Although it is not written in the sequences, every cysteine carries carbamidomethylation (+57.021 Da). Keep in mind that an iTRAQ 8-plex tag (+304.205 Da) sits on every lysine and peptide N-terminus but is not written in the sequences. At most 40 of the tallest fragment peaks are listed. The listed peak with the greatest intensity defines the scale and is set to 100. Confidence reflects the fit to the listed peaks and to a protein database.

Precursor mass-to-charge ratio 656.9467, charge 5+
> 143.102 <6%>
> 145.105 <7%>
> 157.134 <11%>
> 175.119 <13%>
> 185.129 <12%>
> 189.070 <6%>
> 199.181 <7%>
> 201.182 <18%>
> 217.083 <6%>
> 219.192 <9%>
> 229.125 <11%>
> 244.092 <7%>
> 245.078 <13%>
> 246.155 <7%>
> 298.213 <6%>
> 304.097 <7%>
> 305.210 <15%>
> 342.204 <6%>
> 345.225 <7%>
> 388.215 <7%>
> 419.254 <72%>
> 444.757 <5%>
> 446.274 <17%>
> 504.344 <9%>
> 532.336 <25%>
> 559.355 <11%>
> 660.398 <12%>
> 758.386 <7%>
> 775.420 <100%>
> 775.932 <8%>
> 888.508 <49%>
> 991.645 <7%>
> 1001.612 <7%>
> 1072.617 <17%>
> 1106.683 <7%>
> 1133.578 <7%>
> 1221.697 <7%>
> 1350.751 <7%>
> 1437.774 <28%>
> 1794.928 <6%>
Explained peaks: 157.13 -> internal-IA-CO, 175.12 -> y1+, 185.13 -> internal-IA, 189.07 -> internal-GM, 217.08 -> internal-SE, 229.13 -> y2-NH3+, 244.09 -> internal-QD, 245.08 -> internal-DE, 246.16 -> y2+, 298.21 -> internal-IIA, 304.10 -> internal-GMD, 305.21 -> intact tag, 342.20 -> internal-DII, 345.23 -> y3+, 419.25 -> b1+, 446.27 -> y4+, 504.34 -> a2+, 532.34 -> b2+, 559.36 -> y5+, 660.40 -> b3+, 758.39 -> b4-NH3+, 775.42 -> b4+, 775.93 -> y11++, 888.51 -> b5+, 991.65 -> y6+, 1001.61 -> b6+, 1072.62 -> b7+, 1106.68 -> y7+, 1221.70 -> y8+, 1350.75 -> y9+, 1437.77 -> y10+, 1794.93 -> y13+
Proposed peptide: NLQDIIAILGMDELSEDDKLTVAR, 0.99
Calculated mass: 3279.7846 Da; Bond coverage: 19 of 23; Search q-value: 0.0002; Measured neutral mass: 3279.697 Da; Order taken from the database: I8-M11, D12-E13

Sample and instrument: Sample organism: Arachis hypogaea. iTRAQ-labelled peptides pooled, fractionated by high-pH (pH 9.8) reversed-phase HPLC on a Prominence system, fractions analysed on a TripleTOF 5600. Recorded for this sample: run type: fraction series; material: shell; extract: high-pH reversed-phase peptide fraction; itraq channels: mixed treatment conditions. Digestion protease: trypsin. Analysis was carried out on TripleTOF 5600.